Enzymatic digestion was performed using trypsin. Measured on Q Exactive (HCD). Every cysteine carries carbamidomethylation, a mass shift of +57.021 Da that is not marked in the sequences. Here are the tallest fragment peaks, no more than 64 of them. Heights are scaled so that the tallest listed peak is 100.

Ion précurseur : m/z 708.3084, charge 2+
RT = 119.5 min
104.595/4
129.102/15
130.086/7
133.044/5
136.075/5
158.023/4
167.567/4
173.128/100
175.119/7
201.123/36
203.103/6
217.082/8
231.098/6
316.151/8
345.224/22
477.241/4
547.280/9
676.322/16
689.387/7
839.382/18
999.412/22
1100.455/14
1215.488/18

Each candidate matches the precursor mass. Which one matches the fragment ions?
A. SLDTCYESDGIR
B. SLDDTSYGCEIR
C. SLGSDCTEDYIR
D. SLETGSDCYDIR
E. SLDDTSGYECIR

A: SLDTCYESDGIR. Matched b and y ions stand at 10 for A, 5 for B, 3 for C, 3 for D and 5 for E.

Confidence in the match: 99%
Peak annotations: 133.044 = Imm-C(cam); 136.075 = Imm-Y; 173.128 = a2; 175.119 = y1; 201.123 = b2; 217.082 = int. DT; 316.151 = b3; 345.224 = y3; 547.280 = y5; 676.322 = y6; 839.382 = y7; 999.412 = y8; 1100.455 = y9; 1215.488 = y10